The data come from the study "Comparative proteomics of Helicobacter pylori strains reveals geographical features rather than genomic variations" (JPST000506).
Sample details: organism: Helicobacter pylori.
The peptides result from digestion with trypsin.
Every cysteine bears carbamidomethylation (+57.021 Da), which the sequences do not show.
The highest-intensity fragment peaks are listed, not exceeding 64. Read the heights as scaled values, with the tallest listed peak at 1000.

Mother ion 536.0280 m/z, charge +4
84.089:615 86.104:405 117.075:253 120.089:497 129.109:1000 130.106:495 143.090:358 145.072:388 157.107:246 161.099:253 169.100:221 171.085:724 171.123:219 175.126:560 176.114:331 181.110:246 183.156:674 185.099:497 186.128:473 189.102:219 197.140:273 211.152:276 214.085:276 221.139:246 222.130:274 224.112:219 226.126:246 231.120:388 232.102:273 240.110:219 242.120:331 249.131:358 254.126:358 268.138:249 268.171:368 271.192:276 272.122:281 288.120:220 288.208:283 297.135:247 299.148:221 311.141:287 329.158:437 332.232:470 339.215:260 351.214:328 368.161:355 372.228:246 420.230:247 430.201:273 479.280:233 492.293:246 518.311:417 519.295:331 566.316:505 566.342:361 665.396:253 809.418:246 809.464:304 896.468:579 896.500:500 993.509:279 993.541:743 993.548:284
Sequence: SGSTPLGASTSTTPSGSVSFGKK (0.90)
Precursor error: +8.4 ppm
Matched intensity: 14%
Backbone bonds with an ion: 7 of 22
Neutral mass: 2140.083 Da
Ions assigned:
  214.085 b3-18
  332.232 y3
  430.201 b5
  566.342 y5
  665.396 y6
  809.464 y8
  896.468 y9
  993.541 y10